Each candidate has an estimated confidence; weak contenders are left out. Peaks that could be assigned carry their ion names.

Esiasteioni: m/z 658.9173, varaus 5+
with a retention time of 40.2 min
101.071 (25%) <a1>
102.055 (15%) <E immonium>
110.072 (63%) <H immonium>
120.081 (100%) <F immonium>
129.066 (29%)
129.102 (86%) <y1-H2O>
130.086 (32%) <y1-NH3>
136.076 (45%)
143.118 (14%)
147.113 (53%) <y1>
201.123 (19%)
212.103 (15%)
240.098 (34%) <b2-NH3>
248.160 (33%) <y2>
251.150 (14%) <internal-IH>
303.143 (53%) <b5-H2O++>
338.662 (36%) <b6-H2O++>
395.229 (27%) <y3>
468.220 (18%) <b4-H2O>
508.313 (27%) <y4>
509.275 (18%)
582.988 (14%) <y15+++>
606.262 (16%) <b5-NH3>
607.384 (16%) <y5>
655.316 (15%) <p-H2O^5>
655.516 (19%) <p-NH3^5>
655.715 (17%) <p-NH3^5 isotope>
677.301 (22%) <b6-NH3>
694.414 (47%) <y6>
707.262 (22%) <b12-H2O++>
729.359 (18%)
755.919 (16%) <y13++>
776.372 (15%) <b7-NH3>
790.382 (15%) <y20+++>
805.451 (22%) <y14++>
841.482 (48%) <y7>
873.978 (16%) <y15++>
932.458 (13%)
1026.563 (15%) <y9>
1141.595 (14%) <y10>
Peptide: QQTQHAVEGDC[Cysteinyl]DIHVLKQDGQFSVLFTK [very low]
Observed mass: 3289.550 Da

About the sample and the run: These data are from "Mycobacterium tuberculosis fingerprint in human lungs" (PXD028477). Organisms in this study: Homo sapiens and Mycobacterium tuberculosis H37Rv. Experimental condition: material: exhaled breath condensate; extract: total protein, trypsin digest. For digestion, trypsin was used. Mass spectrometer: Q Exactive HF-X.